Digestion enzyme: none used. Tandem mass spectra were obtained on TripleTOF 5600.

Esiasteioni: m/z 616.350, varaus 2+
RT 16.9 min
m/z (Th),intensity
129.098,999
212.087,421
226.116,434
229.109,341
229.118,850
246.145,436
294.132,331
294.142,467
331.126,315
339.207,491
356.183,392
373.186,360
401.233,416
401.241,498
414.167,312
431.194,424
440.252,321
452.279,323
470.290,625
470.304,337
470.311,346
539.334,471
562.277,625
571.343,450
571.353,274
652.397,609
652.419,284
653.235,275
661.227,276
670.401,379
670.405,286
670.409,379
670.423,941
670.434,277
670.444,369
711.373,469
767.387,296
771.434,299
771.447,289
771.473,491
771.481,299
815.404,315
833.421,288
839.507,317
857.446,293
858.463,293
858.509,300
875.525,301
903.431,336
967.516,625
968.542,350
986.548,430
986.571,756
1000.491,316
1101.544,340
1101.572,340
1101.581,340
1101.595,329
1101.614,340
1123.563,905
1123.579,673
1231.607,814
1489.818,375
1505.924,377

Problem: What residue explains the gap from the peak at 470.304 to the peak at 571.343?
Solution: Gap 101.039: threonine (T), residue mass 101.048.

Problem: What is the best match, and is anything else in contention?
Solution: LDKLTVTSQNL [99%]

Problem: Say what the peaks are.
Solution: 229.118 is b2; 246.145 is y2; 339.207 is b3-H2O; 431.194 is int. TSQN; 452.279 is b4-H2O; 470.304 is b4; 562.277 is y5; 571.343 is b5; 652.397 is b6-H2O; 670.409 is b6; 771.473 is b7; 857.446 is y8-H2O; 858.463 is y8-NH3; 858.509 is b8; 968.542 is b9-H2O; 986.548 is b9; 1101.581 is y10-NH3

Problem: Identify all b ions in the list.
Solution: b2, b4, b5, b6, b7, b8 and b9.

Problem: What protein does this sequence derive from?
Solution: HLA class II histocompatibility antigen gamma chain (CD74, P04233), residues 78 to 88.